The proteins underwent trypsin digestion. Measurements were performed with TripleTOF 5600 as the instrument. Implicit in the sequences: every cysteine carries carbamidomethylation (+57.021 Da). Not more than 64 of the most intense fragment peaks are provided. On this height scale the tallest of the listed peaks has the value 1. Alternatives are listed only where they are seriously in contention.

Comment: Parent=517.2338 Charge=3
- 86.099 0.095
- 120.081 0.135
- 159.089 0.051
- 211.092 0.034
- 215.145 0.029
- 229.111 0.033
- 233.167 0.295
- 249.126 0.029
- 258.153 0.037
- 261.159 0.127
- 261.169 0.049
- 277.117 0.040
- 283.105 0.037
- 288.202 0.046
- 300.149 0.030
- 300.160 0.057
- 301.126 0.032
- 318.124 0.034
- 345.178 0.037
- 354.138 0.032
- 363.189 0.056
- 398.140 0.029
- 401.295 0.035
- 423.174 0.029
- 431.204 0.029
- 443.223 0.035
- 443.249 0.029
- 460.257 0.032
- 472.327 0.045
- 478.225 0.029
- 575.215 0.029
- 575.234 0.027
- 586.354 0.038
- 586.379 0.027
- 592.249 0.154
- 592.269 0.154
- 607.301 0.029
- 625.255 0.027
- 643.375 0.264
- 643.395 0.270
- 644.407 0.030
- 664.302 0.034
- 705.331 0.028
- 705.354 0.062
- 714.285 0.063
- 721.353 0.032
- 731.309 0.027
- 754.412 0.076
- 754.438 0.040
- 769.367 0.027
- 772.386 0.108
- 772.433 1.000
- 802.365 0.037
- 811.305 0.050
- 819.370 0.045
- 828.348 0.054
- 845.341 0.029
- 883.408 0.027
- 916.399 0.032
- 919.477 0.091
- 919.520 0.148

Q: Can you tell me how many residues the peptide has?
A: Peptide length = 13 residues.

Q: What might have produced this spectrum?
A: LGEMWNNLNDSEK 99%

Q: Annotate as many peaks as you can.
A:
mz,ion
363.19,y3
592.25,y5
705.33,y6
819.37,y7
300.16,b3
431.20,b4
731.31,b6
845.34,b7
345.18,y3-H2O
575.23,y5-NH3
802.37,y7-NH3
916.40,y8-NH3
714.29,b6-NH3
828.35,b7-NH3
86.10,immonium L/I
159.09,immonium W

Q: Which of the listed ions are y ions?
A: y3, y5, y6 and y7.

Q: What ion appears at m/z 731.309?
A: m/z 731.309 is due to b6, that is, the first 6 residues (LGEMWN), charge 1+.